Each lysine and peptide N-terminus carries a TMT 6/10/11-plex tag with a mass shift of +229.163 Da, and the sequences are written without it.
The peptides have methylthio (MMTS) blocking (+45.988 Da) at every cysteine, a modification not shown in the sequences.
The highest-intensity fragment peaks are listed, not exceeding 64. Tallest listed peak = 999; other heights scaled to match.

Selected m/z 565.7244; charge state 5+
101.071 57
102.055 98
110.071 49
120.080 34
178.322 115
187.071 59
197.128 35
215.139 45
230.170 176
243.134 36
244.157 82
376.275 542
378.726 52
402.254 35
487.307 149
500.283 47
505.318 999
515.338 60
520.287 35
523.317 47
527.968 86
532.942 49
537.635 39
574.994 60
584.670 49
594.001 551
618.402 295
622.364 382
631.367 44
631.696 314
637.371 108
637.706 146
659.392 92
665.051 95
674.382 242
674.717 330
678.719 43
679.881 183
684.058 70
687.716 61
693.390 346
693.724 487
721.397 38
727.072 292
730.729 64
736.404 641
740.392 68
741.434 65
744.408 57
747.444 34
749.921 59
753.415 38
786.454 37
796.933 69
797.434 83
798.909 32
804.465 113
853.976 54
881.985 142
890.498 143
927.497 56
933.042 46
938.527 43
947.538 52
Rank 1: ATLPEADRERGAILGIQGEIQ[+0.9840]K (near certain)
Modified residues: deamidation on Q21 | Chemical formula: C117[13C]8H212N32[15N]2O39 | Calculated monoisotopic mass: 2823.5860 Da | Mass error: -0.1 ppm | Bond coverage: 12 of 21 | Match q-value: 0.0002 | From protein: Alpha-actinin-3 (Actn3, O88990) | Location: 569-590 | Observed mass: 2823.586 Da
Peak assignments: 505.318 (y2), 736.404 (b19³⁺), 594.001 (b15³⁺), 376.275 (y1), 693.724 (b18³⁺ 13C), 693.390 (b18³⁺), 674.717 (b17³⁺ 13C), 631.696 (b16³⁺), 618.402 (y3), 674.382 (b17³⁺), 230.170 (whole tag), 487.307 (y2-H2O), 890.498 (b15²⁺), 881.985 (b15-NH3²⁺), 804.465 (y5), 102.055 (E immonium), 797.434 (b13-NH3²⁺ 13C), 796.933 (b13-NH3²⁺), 740.392 (b12-NH3²⁺), 741.434 (b5), 515.338 (b3), 574.994 (b14³⁺), 187.071 (int(AD)), 101.071 (Q immonium), 927.497 (b7), 215.139 (int(TL)), 938.527 (b16-NH3²⁺), 786.454 (y5-H2O), 243.134 (int(EI)), 197.128 (int(TL-H2O)), 402.254 (b2), 747.444 (y4)

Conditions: Species of origin: Mus musculus. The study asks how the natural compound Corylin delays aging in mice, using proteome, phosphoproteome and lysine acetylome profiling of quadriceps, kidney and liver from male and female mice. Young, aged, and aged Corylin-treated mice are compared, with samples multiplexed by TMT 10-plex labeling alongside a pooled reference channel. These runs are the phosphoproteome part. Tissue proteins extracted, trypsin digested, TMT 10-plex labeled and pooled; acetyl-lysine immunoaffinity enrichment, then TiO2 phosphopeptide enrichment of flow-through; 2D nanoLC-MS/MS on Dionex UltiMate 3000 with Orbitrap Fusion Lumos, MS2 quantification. The sample: strain: C57BL/6J; material: quadriceps muscle; extract: TiO2 phosphopeptide enrichment (acetyl-lysine flow-through); sex: female; mixed groups: young, aged, aged + Corylin, pooled reference. Cleaved with trypsin. MS instrument: Orbitrap Fusion Lumos.